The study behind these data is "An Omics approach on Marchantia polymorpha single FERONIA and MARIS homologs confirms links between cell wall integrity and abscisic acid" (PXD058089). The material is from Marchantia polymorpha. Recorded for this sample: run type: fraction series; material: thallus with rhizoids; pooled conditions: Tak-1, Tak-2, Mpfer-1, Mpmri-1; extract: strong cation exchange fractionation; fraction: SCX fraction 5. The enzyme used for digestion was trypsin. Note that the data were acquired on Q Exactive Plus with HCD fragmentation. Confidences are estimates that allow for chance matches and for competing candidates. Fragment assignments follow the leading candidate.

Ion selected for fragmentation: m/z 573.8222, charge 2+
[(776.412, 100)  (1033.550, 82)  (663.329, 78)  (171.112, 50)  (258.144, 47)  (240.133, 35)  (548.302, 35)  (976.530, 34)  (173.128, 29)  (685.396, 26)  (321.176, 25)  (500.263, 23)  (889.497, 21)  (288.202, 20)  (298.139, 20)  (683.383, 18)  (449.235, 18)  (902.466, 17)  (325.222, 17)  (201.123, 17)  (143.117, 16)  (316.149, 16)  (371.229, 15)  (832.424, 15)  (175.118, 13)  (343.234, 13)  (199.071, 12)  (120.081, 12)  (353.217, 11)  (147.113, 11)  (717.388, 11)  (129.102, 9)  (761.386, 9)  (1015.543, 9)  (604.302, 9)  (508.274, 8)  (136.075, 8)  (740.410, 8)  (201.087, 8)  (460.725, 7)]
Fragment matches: 147.113 (y1 +K) | 321.176 (y3 +SS) | 449.235 (y4 +Q) | 548.302 (y5 +V) | 663.329 (y6 +D) | 776.412 (y7 +L) | 889.497 (y8 +L) | 976.530 (y9 +S) | 1033.550 (y10 +G) | 171.112 (b2 +IG) | 258.144 (b3 +S) | 371.229 (b4 +L) | 129.102 (y1-H2O) | 1015.543 (y10-H2O) | 508.274 (y10-H2O²⁺) | 240.133 (b3-H2O) | 353.217 (b4-H2O) | 143.117 (a2) | 343.234 (a4) | 173.128 (int. SL-CO) | 201.123 (int. SL)
Candidates, best first:
- IGSLLDVQSSK | 0.99
Modifications: none; Chemical formula: C49H87N13O18; Calculated mass: 1145.6292 Da; Share of listed intensity explained: 71%; Backbone bonds with an ion: 9 of 10; Measured neutral mass: 1145.630 Da; Order not fixed by the main ion series: none